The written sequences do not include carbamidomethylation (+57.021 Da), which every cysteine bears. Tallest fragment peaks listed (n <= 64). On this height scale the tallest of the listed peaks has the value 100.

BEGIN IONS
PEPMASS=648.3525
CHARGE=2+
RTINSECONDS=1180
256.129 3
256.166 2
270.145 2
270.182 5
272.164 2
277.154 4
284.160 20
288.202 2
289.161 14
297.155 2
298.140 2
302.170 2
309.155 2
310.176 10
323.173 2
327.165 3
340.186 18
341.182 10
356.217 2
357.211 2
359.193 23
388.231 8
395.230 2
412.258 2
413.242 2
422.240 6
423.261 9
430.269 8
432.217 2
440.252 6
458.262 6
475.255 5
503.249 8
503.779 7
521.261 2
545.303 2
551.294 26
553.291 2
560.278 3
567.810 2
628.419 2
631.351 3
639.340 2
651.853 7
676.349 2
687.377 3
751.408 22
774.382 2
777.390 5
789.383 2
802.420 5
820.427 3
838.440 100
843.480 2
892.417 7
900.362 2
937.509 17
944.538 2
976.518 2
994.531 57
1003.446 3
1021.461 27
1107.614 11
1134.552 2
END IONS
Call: STLGVSTVYVGGR, probability 99%
Mods: none
Chemical formula: C56H94N16O19
Intensity explained: 65%
Bonds covered: 8 of 12
From protein: 2Fe-2S iron-sulfur cluster binding domain-containing protein (HNV28_23970, A0A7Y4ILJ2)
Residues: 410-422
Protein's organism: Myxococcus xanthus
Neutral mass: 1294.690 Da
Peaks accounted for: 838.44 -> y8, 994.53 -> y10, 551.29 -> y5, 359.19 -> b4, 751.41 -> y7, 284.16 -> b3-H2O, 937.51 -> y9, 289.16 -> y3, 1107.61 -> y11, 341.18 -> b4-H2O, 388.23 -> y4, 430.27 -> a5, 440.25 -> b5-H2O, 458.26 -> b5, 270.18 -> internal LGV, 820.43 -> y8-H2O, 357.21 -> internal LGVS, 976.52 -> y10-H2O, 302.17 -> b3, 639.34 -> precursor-H2O²⁺

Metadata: Material from Myxococcus xanthus was analysed. The digest was prepared with trypsin. Instrument: Orbitrap Exploris 480; fragmentation: HCD.